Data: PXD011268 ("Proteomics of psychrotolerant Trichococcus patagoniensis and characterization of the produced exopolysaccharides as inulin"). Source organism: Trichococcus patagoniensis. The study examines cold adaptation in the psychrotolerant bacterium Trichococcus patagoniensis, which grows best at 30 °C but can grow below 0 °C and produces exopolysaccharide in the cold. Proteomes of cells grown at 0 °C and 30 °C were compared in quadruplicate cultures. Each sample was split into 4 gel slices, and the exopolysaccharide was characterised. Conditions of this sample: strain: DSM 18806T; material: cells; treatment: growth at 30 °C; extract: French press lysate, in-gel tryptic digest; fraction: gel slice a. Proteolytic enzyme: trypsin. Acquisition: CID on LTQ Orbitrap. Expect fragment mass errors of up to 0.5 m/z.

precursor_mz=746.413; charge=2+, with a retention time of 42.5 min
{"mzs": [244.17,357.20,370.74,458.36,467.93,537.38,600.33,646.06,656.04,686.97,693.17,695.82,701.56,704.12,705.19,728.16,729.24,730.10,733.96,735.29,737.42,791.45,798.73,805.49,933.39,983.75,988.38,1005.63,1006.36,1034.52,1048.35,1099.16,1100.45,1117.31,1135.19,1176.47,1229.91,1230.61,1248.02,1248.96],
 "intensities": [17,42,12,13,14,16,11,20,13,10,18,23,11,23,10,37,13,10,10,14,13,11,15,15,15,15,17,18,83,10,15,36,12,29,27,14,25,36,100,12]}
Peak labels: y2 = 244.17, y3 = 357.20, y6 = 704.12, y7 = 805.49, y9 = 1006.36, y11 = 1176.47, b7 = 686.97, y9-H2O = 988.38, b5-H2O = 467.93, b11-H2O = 1117.31, b12-H2O = 1230.61, prec-H2O²⁺ = 737.42, y6 13C = 705.19
Putative IDs:
1. SLDGISNTFSIIPK - confident
Formula: C67H110N16O22 | Calculated mass: 1490.7981 Da | Share of listed intensity explained: 38% | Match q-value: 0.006 | Termini: one end was not made by the enzyme